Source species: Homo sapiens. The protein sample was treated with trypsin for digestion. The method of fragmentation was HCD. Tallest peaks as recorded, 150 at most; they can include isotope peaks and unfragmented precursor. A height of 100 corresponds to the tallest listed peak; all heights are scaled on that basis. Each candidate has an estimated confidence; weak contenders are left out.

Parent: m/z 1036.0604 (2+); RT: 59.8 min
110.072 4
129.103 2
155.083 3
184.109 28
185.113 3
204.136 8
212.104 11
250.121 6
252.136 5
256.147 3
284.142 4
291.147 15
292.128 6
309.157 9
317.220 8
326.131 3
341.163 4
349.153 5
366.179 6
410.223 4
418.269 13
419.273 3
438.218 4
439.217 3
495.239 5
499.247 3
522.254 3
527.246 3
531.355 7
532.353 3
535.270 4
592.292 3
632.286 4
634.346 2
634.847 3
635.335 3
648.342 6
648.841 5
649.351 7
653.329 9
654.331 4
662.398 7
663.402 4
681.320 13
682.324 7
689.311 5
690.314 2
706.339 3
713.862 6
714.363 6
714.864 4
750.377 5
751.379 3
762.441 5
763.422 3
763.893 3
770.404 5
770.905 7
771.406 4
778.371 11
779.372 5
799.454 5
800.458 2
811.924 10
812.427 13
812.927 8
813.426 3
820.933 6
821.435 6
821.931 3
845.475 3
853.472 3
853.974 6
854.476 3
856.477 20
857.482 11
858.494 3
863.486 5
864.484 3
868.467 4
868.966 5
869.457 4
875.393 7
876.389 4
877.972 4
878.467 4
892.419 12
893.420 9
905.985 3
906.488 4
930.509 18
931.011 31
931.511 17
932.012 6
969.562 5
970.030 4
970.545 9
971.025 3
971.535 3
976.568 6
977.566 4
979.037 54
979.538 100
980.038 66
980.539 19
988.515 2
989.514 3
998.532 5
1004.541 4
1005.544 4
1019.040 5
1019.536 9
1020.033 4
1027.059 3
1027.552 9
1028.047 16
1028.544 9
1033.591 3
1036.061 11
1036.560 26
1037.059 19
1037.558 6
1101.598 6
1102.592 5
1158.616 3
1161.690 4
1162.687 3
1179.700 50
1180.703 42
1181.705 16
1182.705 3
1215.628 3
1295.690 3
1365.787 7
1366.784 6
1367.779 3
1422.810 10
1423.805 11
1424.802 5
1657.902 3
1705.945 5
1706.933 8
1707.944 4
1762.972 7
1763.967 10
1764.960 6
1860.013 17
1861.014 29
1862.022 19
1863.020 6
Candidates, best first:
1. NPPGPWGWPLIGHMLTLGK, probability 99%
Mods: none | Source protein: Cytochrome P450 1A1 (CYP1A1, P04798) | Location: 39-57 | Taxon: Homo sapiens | Stretches of unproven order: P5-W6, P9-L10, G18-K19
Fragment assignments: 110.072 (immonium H) | 129.103 (y1-H2O) | 155.083 (int(PG)) | 184.109 (a2) | 185.113 (a2 M+1) | 204.136 (y2) | 212.104 (b2) | 252.136 (int(PPG)) | 256.147 (int(PW-CO)) | 284.142 (int(PW)) | 291.147 (b3-H2O) | 292.128 (b3-NH3) | 309.157 (b3) | 317.220 (y3) | 326.131 (int(GHM)) | 341.163 (int(GPW)) | 349.153 (b4-NH3) | 366.179 (b4) | 418.269 (y4) | 419.273 (y4 M+1) | 438.218 (int(PGPW)) | 439.217 (int(IGHM)) | 495.239 (int(PGPWG)) | 527.246 (int(PWGW)) | 531.355 (y5) | 532.353 (y5 M+1) | 535.270 (int(PPGPW)) | 592.292 (int(PPGPWG)) | 632.286 (b6-NH3) | 649.351 (int(PLIGHM)) | 662.398 (y6) | 663.402 (y6 M+1) | 681.320 (int(PGPWGW)) | 682.324 (int(PGPWGW) M+1) | 689.311 (b7-NH3) | 690.314 (b7-NH3 M+1) | 706.339 (b7) | 799.454 (y7) | 800.458 (y7 M+1) | 853.472 (y15²⁺) | 853.974 (y15²⁺ M+1) | 854.476 (y15²⁺ M+2) | 856.477 (y8) | 857.482 (y8 M+1) | 875.393 (b8-NH3) | 876.389 (b8-NH3 M+1) | 892.419 (b8) | 893.420 (b8 M+1) | 930.509 (y17²⁺) | 931.011 (y17²⁺ M+1) | 931.511 (y17²⁺ M+2) | 932.012 (y17²⁺ M+3) | 969.562 (y9) | 970.030 (y18-H2O²⁺) | 979.037 (y18²⁺) | 979.538 (y18²⁺ M+1) | 980.038 (y18²⁺ M+2) | 980.539 (y18²⁺ M+3) | 1027.059 (precursor-H2O²⁺) | 1027.552 (precursor-NH3²⁺) | 1028.047 (precursor-NH3²⁺ M+1) | 1028.544 (precursor-NH3²⁺ M+2) | 1036.061 (precursor²⁺) | 1036.560 (precursor²⁺ M+1) | 1037.059 (precursor²⁺ M+2) | 1037.558 (precursor²⁺ M+3) | 1161.690 (y11-H2O) | 1162.687 (y11-H2O M+1) | 1179.700 (y11) | 1180.703 (y11 M+1) | 1181.705 (y11 M+2) | 1182.705 (y11 M+3) | 1365.787 (y12) | 1366.784 (y12 M+1) | 1367.779 (y12 M+2) | 1422.810 (y13) | 1423.805 (y13 M+1) | 1424.802 (y13 M+2) | 1705.945 (y15) | 1762.972 (y16) | 1763.967 (y16 M+1) | 1764.960 (y16 M+2) | 1860.013 (y17) | 1861.014 (y17 M+1) | 1862.022 (y17 M+2) | 1863.020 (y17 M+3)